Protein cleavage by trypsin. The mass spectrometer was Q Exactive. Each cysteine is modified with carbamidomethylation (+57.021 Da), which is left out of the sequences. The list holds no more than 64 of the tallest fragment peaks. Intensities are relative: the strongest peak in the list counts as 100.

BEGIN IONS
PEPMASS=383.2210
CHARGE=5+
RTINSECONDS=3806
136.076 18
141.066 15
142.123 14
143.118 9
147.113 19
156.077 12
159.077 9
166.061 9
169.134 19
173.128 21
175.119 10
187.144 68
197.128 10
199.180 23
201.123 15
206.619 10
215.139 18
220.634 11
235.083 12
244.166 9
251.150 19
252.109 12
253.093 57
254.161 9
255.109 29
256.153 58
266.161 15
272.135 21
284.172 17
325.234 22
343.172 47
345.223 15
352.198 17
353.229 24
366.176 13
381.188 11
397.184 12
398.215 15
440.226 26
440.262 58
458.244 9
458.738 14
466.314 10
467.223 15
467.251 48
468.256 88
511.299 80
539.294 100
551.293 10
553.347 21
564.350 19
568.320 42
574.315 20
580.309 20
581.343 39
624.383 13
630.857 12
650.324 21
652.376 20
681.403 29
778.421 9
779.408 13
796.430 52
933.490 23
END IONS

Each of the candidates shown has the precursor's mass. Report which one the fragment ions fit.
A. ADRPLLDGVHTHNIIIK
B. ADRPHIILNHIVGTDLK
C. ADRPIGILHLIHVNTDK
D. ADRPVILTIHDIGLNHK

Candidate D, ADRPVILTIHDIGLNHK.

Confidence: 0.99
Assignments:
147.113,y1
159.077,a2
169.134,internal-PV-CO
187.144,internal-LT-CO
197.128,internal-PV
215.139,internal-LT
251.150,internal-IH
252.109,internal-NH
253.093,internal-HD
254.161,internal-RP
256.153,y4++
266.161,y2-H2O
272.135,internal-DR
284.172,y2
343.172,b3
352.198,internal-TIH
353.229,internal-RPV
366.176,internal-IHD
381.188,y3-NH3
398.215,y3
440.226,b4
458.244,y8-H2O++
458.738,y8-NH3++
466.314,internal-RPVI
467.223,internal-TIHD
467.251,y8++
468.256,internal-DRPV
511.299,y4
539.294,b5
551.293,y5-NH3
568.320,y5
574.315,y10++
624.383,a6
630.857,y11++
652.376,b6
681.403,y6
778.421,y7-H2O
779.408,y7-NH3
796.430,y7
933.490,y8